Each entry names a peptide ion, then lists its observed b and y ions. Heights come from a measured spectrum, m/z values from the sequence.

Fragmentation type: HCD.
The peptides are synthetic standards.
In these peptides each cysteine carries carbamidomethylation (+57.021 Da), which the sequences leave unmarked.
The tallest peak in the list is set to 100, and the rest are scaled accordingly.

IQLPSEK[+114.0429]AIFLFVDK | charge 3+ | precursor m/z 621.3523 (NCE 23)
242.150 39 b2
262.140 2 y2
355.234 15 b3
361.208 1 y3
384.718 1 y6(2+)
441.260 2 y7(2+)
455.753 2 b7(2+)
491.272 5 b8(2+)
508.277 5 y4
539.319 1 b5
547.814 5 b9(2+)
597.848 2 y9(2+)
621.361 100 y5
668.361 3 b6
677.890 2 b11(2+)
705.885 2 y11(2+)
754.411 42 y12(2+)
768.429 20 y6
810.953 89 y13(2+)
874.983 5 y14(2+)
881.513 8 y7
952.550 4 y8
981.536 3 b8
1094.620 1 b9

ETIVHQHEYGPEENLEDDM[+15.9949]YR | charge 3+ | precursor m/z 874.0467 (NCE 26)
231.098 17 b2
344.182 25 b3
485.218 25 y3
487.738 17 b8(2+)
569.270 33 b9(2+)
597.781 33 b10(2+)
600.245 25 y4
646.307 25 b11(2+)
710.828 33 b12(2+)
713.793 50 y11(2+)
715.272 58 y5
742.304 42 y12(2+)
775.350 58 b13(2+)
832.371 25 b14(2+)
844.314 100 y6
888.913 25 b15(2+)
957.398 58 y7
974.469 33 b8
1071.441 42 y8
1089.445 17 y17(2+)
1194.554 25 b10
1200.484 25 y9

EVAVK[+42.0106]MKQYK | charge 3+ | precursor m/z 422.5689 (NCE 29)
147.113 11 y1
229.118 1 b2
310.176 8 y2
349.189 6 y5(2+)
434.241 100 y6(2+)
438.235 8 y3
483.776 53 y7(2+)
519.294 84 y8(2+)
566.330 15 y4
697.370 32 y5
867.476 32 y6

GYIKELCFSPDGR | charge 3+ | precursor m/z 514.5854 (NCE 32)
175.119 4 y1
221.092 15 b2
222.614 31 y4(2+)
232.140 81 y2
266.130 9 y5(2+)
334.176 5 b3
347.167 16 y3
432.718 2 b7(2+)
444.220 100 y4
462.271 2 b4
531.252 60 y5
549.768 2 b9(2+)
591.314 11 b5
604.790 13 y10(2+)
661.332 13 y11(2+)
678.321 39 y6
704.398 18 b6
838.351 7 y7
864.428 23 b7
951.435 6 y8
1011.497 4 b8
1080.478 9 y9